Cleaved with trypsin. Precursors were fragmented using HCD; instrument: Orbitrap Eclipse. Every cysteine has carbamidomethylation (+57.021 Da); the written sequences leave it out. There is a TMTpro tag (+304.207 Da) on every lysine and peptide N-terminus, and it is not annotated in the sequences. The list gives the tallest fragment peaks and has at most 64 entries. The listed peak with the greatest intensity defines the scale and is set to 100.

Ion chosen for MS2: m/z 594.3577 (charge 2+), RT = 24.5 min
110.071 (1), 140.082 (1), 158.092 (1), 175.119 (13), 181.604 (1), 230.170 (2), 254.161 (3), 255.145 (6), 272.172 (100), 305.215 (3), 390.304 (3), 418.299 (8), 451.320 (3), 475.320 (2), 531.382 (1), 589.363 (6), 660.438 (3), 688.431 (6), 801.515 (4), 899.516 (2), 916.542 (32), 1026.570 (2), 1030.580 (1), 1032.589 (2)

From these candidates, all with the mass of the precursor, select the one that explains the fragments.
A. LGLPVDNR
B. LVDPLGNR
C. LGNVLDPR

C fits best.

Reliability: 0.99
Interpreted peaks: y(1)-17 at 158.092 | y(1) at 175.119 | y(2)-18 at 254.161 | y(2)-17 at 255.145 | y(2) at 272.172 | cleaved tag at 305.215 | a(1) at 390.304 | b(1) at 418.299 | b(2) at 475.320 | b(3) at 589.363 | a(4) at 660.438 | b(4) at 688.431 | b(5) at 801.515 | b(6)-17 at 899.516 | b(6) at 916.542